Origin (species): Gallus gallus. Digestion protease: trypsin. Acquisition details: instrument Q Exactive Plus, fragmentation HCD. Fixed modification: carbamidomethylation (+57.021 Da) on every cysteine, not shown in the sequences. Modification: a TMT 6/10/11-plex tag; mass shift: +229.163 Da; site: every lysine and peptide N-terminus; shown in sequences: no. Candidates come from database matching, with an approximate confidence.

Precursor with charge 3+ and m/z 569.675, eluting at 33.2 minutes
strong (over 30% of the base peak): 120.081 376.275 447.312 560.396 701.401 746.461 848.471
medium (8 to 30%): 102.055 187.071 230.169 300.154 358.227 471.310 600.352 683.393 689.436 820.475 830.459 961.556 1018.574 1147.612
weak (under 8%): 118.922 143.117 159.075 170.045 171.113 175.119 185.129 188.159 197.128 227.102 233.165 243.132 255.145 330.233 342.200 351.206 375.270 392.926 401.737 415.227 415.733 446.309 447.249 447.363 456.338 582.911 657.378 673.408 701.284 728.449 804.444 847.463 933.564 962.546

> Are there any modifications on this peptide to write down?
No.

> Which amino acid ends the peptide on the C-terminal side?
Lysine [K].

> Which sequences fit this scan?
1. QLETFLGELAK [firm]

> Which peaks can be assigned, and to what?
ion	m/z
E immonium	102.055
F immonium	120.081
internal-LG-CO	143.117
internal-GE-CO	159.075
internal-LG	171.113
internal-LA	185.129
internal-GE	187.071
whole tag	230.169
internal-LE	243.132
internal-LGE	300.154
a(1)	330.233
b(1)	358.227
y(1)	376.275
y(2)	447.312
b(2)	471.310
y(3)	560.396
b(3)	600.352
a(4)	673.408
b(4)-H2O	683.393
y(4)	689.436
b(4)	701.401
y(5)-H2O	728.449
y(5)	746.461
a(5)	820.475
b(5)-H2O	830.459
b(5)	848.471
a(6)	933.564
b(6)	961.556
b(7)	1018.574
b(8)	1147.612

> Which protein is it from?
Sushi domain-containing protein (LOC423629, A0A8V0Y2Y6), residues 197 to 207.

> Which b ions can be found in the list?
b1, b2, b3, b4, b5, b6, b7 and b8.

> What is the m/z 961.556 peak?
It is b(6) at m/z 961.556: the first 6 residues (QLETFL), charge 1+.

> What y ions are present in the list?
y1, y2, y3, y4 and y5.